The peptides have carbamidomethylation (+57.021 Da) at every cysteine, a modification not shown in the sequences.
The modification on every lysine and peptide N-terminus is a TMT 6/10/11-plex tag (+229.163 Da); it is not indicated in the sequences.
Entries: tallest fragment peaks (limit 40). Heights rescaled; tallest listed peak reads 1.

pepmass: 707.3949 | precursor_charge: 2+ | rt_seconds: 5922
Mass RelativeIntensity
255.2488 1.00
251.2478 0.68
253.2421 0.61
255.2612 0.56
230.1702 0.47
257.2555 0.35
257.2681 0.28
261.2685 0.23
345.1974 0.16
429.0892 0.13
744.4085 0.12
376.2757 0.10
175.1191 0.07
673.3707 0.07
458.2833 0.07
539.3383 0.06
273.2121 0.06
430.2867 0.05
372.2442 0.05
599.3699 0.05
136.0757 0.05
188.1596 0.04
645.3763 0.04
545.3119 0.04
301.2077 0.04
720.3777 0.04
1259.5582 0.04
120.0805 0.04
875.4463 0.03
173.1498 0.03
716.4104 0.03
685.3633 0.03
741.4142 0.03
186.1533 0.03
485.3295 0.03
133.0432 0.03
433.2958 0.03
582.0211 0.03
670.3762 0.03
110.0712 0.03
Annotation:
376.2757 → y1 +K
539.3383 → y2 +Y
670.3762 → y3 +M
741.4142 → y4 +A
345.1974 → b1 +D
458.2833 → b2 +L
545.3119 → b3 +S
673.3707 → b4 +Q
744.4085 → b5 +A
875.4463 → b6 +M
430.2867 → a2
645.3763 → a4
716.4104 → a5
136.0757 → imm. Y
230.1702 → whole tag
Match: DLSQAMYK - very likely, 90%
Formula: C57[13C]8H106N12[15N]2O18S | Error: +0.9 ppm | Intensity explained: 23% | Backbone bonds with an ion: 7 of 7 | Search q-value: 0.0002

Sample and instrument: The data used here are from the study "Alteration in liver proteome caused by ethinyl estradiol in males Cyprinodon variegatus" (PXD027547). The material is from Cyprinodon variegatus. Recorded for this sample: run type: fraction series; material: liver; sex: male; TMT mix: 5 ethinyl estradiol 100 ng/L pools and 5 solvent control (DMSO) pools; time: 7 days exposure. Peptides were produced with trypsin as the protease. Recorded on LTQ Orbitrap Elite.